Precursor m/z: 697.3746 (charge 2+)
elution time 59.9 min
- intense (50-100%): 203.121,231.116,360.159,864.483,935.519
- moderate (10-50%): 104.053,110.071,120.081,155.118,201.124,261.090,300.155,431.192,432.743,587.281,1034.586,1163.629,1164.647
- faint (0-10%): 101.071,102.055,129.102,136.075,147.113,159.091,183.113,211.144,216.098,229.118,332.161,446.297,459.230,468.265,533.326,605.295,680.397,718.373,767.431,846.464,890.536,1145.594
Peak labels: 102.055: E immonium, 104.053: M immonium, 120.081: F immonium, 129.102: y1-H2O, 147.113: y1, 201.124: internal-EV-CO, 203.121: a2, 229.118: internal-EV, 231.116: b2, 261.090: internal-ME, 300.155: internal-EVA, 332.161: a3, 360.159: b3, 432.743: y8++, 446.297: y4, 459.230: b4, 468.265: y9++, 533.326: y5, 605.295: internal-PSFSSV, 680.397: y6, 767.431: y7, 846.464: y8-H2O, 864.483: y8, 935.519: y9, 1034.586: y10, 1163.629: y11
Candidate: VMEVAPSFSSVLK (99%)
Mods: none
Monoisotopic mass: 1392.7323 Da
Precursor mass error: +1.7 ppm
Share of listed intensity explained: 80%
Bonds covered: 9 of 12
Source protein: Myosin light chain kinase, smooth muscle (MYLK, Q15746)
Residues: 509-521
Organism: Homo sapiens
Precursor neutral mass: 1392.735 Da
Residues the ladder does not order: V1-M2, S10-L12

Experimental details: Sample: Homo sapiens. Recorded for this sample: strain: HCA2-hTert; material: primary fibroblasts; genotype: ATG5 knockout; treatment: heavy SILAC labeling (13C6 Arg, 13C6 Lys); time: 4 days of labeling; medium: SILAC MEM with 15% dialyzed FBS; setting: confluent quiescent culture; fraction: 8. Fragmented by HCD.